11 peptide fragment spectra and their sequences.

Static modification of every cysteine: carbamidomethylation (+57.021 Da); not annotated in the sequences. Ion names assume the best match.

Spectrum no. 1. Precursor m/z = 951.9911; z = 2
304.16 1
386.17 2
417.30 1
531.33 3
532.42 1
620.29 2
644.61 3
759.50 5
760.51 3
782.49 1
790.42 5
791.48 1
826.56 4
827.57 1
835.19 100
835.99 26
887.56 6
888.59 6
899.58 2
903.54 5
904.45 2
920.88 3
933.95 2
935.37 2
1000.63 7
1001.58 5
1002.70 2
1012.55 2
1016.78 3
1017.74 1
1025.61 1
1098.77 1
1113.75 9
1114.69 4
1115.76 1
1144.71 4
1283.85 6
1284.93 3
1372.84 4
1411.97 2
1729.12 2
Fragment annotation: 417.30 is y(3) | 531.33 is y(4) | 532.42 is y(4)+i | 644.61 is y(5) | 759.50 is y(6) | 760.51 is y(6)+i | 790.42 is b(7) | 791.48 is b(7)+i | 835.19 is y(14)^2 | 887.56 is y(7) | 903.54 is b(8) | 904.45 is b(8)+i | 1000.63 is y(8) | 1001.58 is y(8)+i | 1016.78 is b(9) | 1017.74 is b(9)+i | 1113.75 is y(9) | 1114.69 is y(9)+i | 1144.71 is b(10) | 1283.85 is y(11) | 1284.93 is y(11)+i | 1372.84 is b(12)
Plausible peptides:
* AYPCQGILLQDINLER - 99%
Modified residues: only the fixed ones
Formula: C83H135N23O26S
Cleavages seen: 9 of 15

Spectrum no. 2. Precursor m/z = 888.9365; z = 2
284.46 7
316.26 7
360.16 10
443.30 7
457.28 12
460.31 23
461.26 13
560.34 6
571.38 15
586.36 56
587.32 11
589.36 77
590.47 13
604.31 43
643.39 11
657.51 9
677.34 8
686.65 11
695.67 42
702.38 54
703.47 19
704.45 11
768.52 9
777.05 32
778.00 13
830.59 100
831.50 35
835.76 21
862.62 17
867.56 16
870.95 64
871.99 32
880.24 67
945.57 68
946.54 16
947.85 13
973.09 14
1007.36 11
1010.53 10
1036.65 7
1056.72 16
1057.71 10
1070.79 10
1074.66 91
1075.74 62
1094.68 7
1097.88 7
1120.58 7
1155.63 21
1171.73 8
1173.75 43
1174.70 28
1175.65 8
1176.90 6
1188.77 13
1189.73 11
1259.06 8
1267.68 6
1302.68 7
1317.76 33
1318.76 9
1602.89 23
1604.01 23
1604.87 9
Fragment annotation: 360.16 is a(3) | 443.30 is y(4)-NH3 | 457.28 is b(4)-H2O | 460.31 is y(4) | 571.38 is y(5)-H2O | 586.36 is b(5)-H2O | 589.36 is y(5) | 590.47 is y(5)+i | 604.31 is b(5) | 686.65 is y(12)-H2O^2 | 695.67 is y(12)^2 | 702.38 is y(6) | 703.47 is b(6) | 704.45 is b(6)+i | 777.05 is y(13)^2 | 830.59 is y(7) | 831.50 is y(7)+i | 880.24 is parent-H2O^2 | 945.57 is y(8) | 946.54 is y(8)+i | 1056.72 is y(9)-H2O | 1057.71 is y(9)-H2O+i | 1074.66 is y(9) | 1075.74 is y(9)+i | 1155.63 is y(10)-H2O | 1171.73 is b(10)-NH3 | 1173.75 is y(10) | 1174.70 is y(10)+i | 1188.77 is b(10) | 1189.73 is b(10)+i | 1302.68 is y(11) | 1317.76 is b(11) | 1318.76 is b(11)+i | 1602.89 is b(14) | 1604.01 is b(14)+i
Plausible peptides:
* [Gln->pyro-Glu]-QLYSEVEDKIEGIDR - 99%
Modified residues: cyclisation to pyroglutamate on the N-terminus
Formula: C77H121N19O29
Cleavages seen: 11 of 14

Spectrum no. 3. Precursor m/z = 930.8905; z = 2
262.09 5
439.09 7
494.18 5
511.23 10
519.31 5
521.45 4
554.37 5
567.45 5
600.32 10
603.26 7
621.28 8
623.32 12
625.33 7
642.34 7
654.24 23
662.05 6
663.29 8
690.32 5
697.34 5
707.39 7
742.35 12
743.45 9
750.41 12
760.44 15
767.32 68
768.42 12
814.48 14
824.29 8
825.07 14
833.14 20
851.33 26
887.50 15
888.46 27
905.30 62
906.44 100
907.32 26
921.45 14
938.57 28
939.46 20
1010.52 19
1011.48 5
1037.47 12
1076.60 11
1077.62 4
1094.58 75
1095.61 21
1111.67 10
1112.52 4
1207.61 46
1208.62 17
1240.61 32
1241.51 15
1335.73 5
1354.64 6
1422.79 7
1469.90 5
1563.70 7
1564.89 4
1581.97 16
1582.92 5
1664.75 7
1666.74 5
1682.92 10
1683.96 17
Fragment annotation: 439.09 is b(3) | 603.26 is y(5)-H2O | 621.28 is y(5) | 654.24 is b(5) | 750.41 is y(6) or b(6)-NH3 | 767.32 is b(6) | 768.42 is b(6)+i | 824.29 is b(7) | 851.33 is y(7) | 905.30 is b(8)-H2O | 906.44 is b(8)-NH3 | 907.32 is b(8)-NH3+i | 921.45 is y(8)-NH3 | 938.57 is y(8) | 939.46 is y(8)+i | 1010.52 is b(9) | 1011.48 is b(9)+i | 1037.47 is y(9) | 1076.60 is y(10)-H2O | 1094.58 is y(10) | 1095.61 is y(10)+i | 1111.67 is b(10) | 1112.52 is b(10)+i | 1207.61 is y(11) | 1208.62 is y(11)+i | 1240.61 is b(11) | 1241.51 is b(11)+i | 1335.73 is y(12) | 1354.64 is b(12) | 1422.79 is y(13) | 1563.70 is b(14)-H2O | 1581.97 is b(14) | 1664.75 is b(15)-H2O | 1682.92 is b(15)
Plausible peptides:
* DYCSQLGVSTENNLTC - 99%
Modified residues: only the fixed ones
Formula: C74H117N21O31S2
Cleavages seen: 12 of 15

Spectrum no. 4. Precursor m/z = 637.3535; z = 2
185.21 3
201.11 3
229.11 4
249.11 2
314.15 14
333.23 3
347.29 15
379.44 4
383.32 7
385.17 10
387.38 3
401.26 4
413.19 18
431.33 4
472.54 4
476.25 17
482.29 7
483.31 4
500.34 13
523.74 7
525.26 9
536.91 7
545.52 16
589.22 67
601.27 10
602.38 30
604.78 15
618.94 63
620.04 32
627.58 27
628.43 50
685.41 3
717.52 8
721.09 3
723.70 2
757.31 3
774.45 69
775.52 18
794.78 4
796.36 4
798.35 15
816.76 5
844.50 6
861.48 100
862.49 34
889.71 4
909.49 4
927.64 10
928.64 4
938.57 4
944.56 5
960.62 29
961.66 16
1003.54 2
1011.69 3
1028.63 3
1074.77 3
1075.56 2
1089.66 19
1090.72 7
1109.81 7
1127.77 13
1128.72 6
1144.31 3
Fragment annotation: 185.21 is b(2) | 229.11 is y(2)-NH3 | 314.15 is b(3) | 347.29 is y(3) | 385.17 is a(4) | 413.19 is b(4) | 431.33 is y(8)^2 | 476.25 is y(4) | 482.29 is b(5)-H2O | 500.34 is b(5) | 545.52 is y(10)^2 | 589.22 is y(5) | 628.43 is parent-H2O^2 | 685.41 is b(7) | 717.52 is y(6) | 774.45 is y(7) | 775.52 is y(7)+i | 798.35 is b(8) | 844.50 is y(8)-NH3 | 861.48 is y(8) | 862.49 is y(8)+i | 909.49 is b(9)-H2O | 927.64 is b(9) | 928.64 is b(9)+i | 960.62 is y(9) | 961.66 is y(9)+i | 1028.63 is b(10) | 1089.66 is y(10) | 1090.72 is y(10)+i | 1127.77 is b(11) | 1128.72 is b(11)+i
Plausible peptides:
* LAEVSGQLETVK - 99%
Modified residues: none
Formula: C55H96N14O20
Cleavages seen: 10 of 11

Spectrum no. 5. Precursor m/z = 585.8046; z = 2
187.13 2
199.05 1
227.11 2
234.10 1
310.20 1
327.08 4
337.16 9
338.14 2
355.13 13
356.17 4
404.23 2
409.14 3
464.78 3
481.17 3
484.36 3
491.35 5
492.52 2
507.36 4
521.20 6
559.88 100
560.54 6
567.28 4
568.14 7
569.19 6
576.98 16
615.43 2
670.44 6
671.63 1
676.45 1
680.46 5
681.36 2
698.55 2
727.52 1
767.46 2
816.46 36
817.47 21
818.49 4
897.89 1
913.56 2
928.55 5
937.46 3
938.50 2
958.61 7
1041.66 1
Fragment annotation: 337.16 is b(4)-H2O | 355.13 is b(4) | 356.17 is b(4)+i | 404.23 is y(4) | 491.35 is y(5) | 567.28 is b(6) | 576.98 is parent-H2O^2 | 680.46 is b(7) | 681.36 is b(7)+i | 767.46 is b(8) | 816.46 is y(8) | 817.47 is y(8)+i | 937.46 is b(10) | 938.50 is b(10)+i
Plausible peptides:
* [Gln->pyro-Glu]-QVGSPDISGLSK - 99%
Modified residues: cyclisation to pyroglutamate on the N-terminus
Formula: C50H83N13O19
Cleavages seen: 5 of 11

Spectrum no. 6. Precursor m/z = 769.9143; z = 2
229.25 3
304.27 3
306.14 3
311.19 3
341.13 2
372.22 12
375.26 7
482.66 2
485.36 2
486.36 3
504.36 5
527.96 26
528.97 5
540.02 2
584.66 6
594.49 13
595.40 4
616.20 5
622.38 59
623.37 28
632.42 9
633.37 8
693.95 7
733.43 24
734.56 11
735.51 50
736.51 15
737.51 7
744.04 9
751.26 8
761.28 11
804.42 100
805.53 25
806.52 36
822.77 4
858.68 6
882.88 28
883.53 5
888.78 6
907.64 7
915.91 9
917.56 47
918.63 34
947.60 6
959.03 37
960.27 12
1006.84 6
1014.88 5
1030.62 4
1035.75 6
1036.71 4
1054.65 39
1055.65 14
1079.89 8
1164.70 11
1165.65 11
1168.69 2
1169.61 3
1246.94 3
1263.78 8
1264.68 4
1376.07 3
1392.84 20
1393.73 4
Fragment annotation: 372.22 is b(3) | 375.26 is y(3) | 485.36 is b(4) | 486.36 is y(4)-H2O | 504.36 is y(4) | 527.96 is y(10)^2 | 594.49 is a(5) | 622.38 is b(5) | 623.37 is b(5)+i | 632.42 is y(6) | 733.43 is y(7) | 734.56 is y(7)+i | 735.51 is b(6) | 736.51 is b(6)+i | 761.28 is parent-H2O^2 | 804.42 is y(8) | 805.53 is y(8)+i | 806.52 is b(7) | 907.64 is b(8) | 917.56 is y(9) | 918.63 is y(9)+i | 947.60 is b(9)-NH3 | 1035.75 is b(10) | 1054.65 is y(10) | 1055.65 is y(10)+i | 1164.70 is b(11) | 1165.65 is b(11)+i | 1392.84 is b(13) | 1393.73 is b(13)+i
Plausible peptides:
* [Gln->pyro-Glu]-QFLLHIATGAEVEK - 99%
Modified residues: cyclisation to pyroglutamate on the N-terminus
Formula: C71H111N17O21
Cleavages seen: 9 of 13

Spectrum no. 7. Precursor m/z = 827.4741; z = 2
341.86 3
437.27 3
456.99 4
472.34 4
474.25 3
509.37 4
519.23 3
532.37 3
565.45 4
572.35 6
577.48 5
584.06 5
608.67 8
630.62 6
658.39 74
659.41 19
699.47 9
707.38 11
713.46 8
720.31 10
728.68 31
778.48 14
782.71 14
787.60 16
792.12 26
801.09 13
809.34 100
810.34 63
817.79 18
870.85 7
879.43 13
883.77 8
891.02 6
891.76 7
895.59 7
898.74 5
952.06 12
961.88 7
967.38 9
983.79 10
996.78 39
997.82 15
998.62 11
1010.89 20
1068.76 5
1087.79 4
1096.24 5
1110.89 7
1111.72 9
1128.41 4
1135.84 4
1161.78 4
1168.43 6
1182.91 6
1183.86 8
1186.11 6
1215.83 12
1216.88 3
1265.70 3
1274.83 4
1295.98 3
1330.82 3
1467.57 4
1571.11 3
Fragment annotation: 472.34 is b(5) | 658.39 is y(6) | 659.41 is y(6)+i | 879.43 is b(9)-H2O | 996.78 is b(10) | 997.82 is b(10)+i | 1111.72 is y(10) | 1182.91 is y(11) | 1265.70 is b(13) | 1295.98 is y(12)
Plausible peptides:
* STGIIAIQLVPGDELK - 90%
Modified residues: none
Formula: C74H128N18O24
Cleavages seen: 5 of 15

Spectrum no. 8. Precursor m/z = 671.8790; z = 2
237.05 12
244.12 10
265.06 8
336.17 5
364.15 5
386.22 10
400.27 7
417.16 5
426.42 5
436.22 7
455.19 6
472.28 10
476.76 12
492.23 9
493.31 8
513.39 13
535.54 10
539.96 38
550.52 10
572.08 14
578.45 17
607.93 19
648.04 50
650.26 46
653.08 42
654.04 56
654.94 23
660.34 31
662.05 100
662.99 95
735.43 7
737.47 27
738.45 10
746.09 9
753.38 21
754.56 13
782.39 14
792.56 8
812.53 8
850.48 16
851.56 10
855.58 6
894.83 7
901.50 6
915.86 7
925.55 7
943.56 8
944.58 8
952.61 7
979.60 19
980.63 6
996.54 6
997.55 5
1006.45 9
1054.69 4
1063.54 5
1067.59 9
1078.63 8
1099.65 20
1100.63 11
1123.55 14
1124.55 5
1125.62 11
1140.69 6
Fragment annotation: 237.05 is a(2) | 244.12 is y(2) | 265.06 is b(2) | 336.17 is a(3) | 364.15 is b(3) | 400.27 is y(3) | 472.28 is b(8)^2 | 513.39 is y(4) | 539.96 is y(9)^2 | 550.52 is b(9)^2 | 650.26 is y(5) | 737.47 is y(6) | 738.45 is y(6)+i | 812.53 is b(7)-H2O | 850.48 is y(7) | 851.56 is y(7)+i | 925.55 is b(8)-H2O | 943.56 is b(8) | 979.60 is y(8) | 980.63 is y(8)+i | 1078.63 is y(9) | 1099.65 is b(9) | 1100.63 is b(9)+i
Plausible peptides:
* TYVEISHLRPK - 99%
Modified residues: none
Formula: C61H99N17O17
Cleavages seen: 8 of 10

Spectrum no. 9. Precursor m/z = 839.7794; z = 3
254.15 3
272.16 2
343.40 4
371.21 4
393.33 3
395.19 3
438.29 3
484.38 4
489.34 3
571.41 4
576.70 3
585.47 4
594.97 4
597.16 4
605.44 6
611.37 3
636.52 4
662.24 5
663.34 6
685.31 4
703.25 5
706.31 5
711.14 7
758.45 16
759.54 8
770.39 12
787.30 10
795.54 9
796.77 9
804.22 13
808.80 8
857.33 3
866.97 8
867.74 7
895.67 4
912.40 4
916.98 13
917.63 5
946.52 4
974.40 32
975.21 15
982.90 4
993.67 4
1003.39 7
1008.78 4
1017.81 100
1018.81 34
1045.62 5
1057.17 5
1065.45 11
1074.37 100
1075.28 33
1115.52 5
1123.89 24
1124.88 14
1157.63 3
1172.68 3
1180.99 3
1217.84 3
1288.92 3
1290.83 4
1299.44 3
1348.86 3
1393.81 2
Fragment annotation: 254.15 is b(3)-H2O | 272.16 is b(3) | 371.21 is b(4) | 484.38 is b(5) | 571.41 is b(6) | 787.30 is y(20)^3 | 866.97 is y(14)^2 | 916.98 is y(15)^2 | 974.40 is y(16)^2 | 1017.81 is y(17)^2 | 1065.45 is y(18)-H2O^2 or y(18)-NH3^2 | 1074.37 is y(18)^2 | 1123.89 is y(19)^2
Plausible peptides:
* ASLVLSDVSLTITEVQYHDWIK - 90%
Modified residues: none
Formula: C115H181N27O36
Cleavages seen: 7 of 21

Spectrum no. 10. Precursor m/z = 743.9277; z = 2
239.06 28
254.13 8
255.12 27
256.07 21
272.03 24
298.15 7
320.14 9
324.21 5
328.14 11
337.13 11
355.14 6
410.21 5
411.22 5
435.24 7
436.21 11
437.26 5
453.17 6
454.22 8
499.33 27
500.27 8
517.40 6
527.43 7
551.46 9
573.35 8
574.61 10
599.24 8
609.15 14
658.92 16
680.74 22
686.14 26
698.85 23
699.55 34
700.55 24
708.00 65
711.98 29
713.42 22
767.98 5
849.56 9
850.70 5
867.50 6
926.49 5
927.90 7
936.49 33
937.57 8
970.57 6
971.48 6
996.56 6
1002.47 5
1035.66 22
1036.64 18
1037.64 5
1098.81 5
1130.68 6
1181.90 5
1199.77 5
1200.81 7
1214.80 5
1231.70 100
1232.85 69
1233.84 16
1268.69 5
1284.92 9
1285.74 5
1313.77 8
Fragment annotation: 239.06 is b(2)-NH3 | 435.24 is b(4)-NH3 | 499.33 is y(5)-H2O | 500.27 is y(5)-H2O+i | 517.40 is y(5) | 551.46 is b(5) | 849.56 is y(8) | 850.70 is y(8)+i | 936.49 is y(9) | 937.57 is y(9)+i | 970.57 is b(9) | 1035.66 is y(10) | 1036.64 is y(10)+i | 1098.81 is b(11) | 1199.77 is b(12) | 1214.80 is y(12)-NH3 | 1231.70 is y(12) | 1232.85 is y(12)+i
Plausible peptides:
* VRPVVSQGFGATIR - 99%
Modified residues: none
Formula: C66H111N21O18
Cleavages seen: 7 of 13

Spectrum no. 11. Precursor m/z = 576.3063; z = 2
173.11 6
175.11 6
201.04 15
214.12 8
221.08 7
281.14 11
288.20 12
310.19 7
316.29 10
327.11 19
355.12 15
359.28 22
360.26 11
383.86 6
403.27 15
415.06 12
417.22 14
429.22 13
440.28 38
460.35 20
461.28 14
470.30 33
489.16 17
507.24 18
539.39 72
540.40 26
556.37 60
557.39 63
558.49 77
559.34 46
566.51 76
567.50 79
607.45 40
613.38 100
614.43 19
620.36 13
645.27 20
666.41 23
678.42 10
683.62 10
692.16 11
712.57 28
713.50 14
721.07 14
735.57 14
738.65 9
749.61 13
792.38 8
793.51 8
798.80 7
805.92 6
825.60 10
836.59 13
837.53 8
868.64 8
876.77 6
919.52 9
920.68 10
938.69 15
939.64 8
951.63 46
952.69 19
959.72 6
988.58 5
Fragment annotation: 173.11 is a(2) | 175.11 is y(1) | 201.04 is b(2) | 288.20 is y(2) or a(3) | 316.29 is b(3) | 359.28 is y(3) | 417.22 is b(4) | 460.35 is y(4) | 567.50 is parent-H2O^2 | 607.45 is y(5) | 735.57 is y(6) | 793.51 is b(7) | 836.59 is y(7) | 837.53 is y(7)+i | 951.63 is y(8) | 952.69 is y(8)+i | 959.72 is b(9)-H2O
Plausible peptides:
* SLDTQFTALR - 99%
Modified residues: none
Formula: C50H82N14O17
Cleavages seen: 7 of 9

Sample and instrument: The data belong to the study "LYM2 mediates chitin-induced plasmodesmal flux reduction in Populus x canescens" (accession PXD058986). The sample derives from Populus tremula x Populus alba. The study asks whether poplar LYM2 paralogs and PcLYM2-2 splice variants are made as proteins and bind chitin. Leaf protein extracts of soil-grown grey poplar were enriched on chitin magnetic beads, and the pull-downs were separated by SDS-PAGE, digested in-gel and analysed by LC-MS/MS; there is no control group. Digestion was done with trypsin. Data acquired on LTQ Orbitrap Velos. Fragment masses are of low resolution, good to about 0.5 m/z.